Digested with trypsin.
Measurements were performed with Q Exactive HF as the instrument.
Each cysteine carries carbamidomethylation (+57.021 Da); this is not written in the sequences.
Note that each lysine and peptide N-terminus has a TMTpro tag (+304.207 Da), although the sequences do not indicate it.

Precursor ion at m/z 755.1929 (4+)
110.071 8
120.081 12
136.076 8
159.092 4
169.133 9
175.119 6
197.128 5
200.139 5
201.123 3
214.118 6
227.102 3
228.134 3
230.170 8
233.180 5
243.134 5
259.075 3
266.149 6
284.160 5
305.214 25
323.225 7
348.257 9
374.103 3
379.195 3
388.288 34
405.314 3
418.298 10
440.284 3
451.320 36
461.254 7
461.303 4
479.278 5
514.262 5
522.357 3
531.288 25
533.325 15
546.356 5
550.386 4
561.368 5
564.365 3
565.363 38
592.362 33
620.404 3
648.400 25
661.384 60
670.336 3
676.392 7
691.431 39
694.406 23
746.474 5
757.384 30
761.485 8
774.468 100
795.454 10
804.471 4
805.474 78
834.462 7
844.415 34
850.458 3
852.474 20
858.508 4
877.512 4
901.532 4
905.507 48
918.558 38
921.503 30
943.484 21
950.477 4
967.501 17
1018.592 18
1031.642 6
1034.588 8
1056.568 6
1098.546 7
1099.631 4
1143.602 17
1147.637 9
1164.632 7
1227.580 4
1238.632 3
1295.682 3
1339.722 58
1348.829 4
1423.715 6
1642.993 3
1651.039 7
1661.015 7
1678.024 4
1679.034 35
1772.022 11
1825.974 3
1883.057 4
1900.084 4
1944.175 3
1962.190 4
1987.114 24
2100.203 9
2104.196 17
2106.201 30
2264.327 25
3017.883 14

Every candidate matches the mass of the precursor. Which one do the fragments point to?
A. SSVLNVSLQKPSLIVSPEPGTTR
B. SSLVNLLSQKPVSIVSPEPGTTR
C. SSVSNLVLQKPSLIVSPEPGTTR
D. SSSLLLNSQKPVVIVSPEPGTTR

SSLVNLLSQKPVSIVSPEPGTTR, listed as B. How many b and y ions match? 13 for A, 22 for B, 11 for C and 11 for D.

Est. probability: 99%
Peak assignments:
ion	m/z
y1	175.119
y5++	266.149
internal PVS	284.160
intact tag	305.214
y7++	379.195
internal LVNL	440.284
b2	479.278
y5-NH3	514.262
y5	531.288
a3	564.365
b3	592.362
internal SQK	648.400
b4	691.431
y7	757.384
internal LSQK	761.485
b5	805.474
y8	844.415
y14-H2O++	877.512
b6-NH3	901.532
b6	918.558
y9	943.484
b7	1031.642
y10	1056.568
y11	1143.602
y13	1339.722
a10	1651.039
b10-H2O	1661.015
b10	1679.034
y14	1772.022
y15-NH3	1883.057
y15	1900.084
b13-H2O	1944.175
b13	1962.190
y16	1987.114
y17	2100.203
Probable co-eluting peptide: IDQLM[+15.9949]IEMDGTENK [z=3] - y1 451.320, b2 533.325, y2 565.363, b3 661.384, y3 694.406, b4 774.468, y4 795.454, y5 852.474, b5 921.503, y6 967.501, b6 1034.588, y7 1098.546, y8 1227.580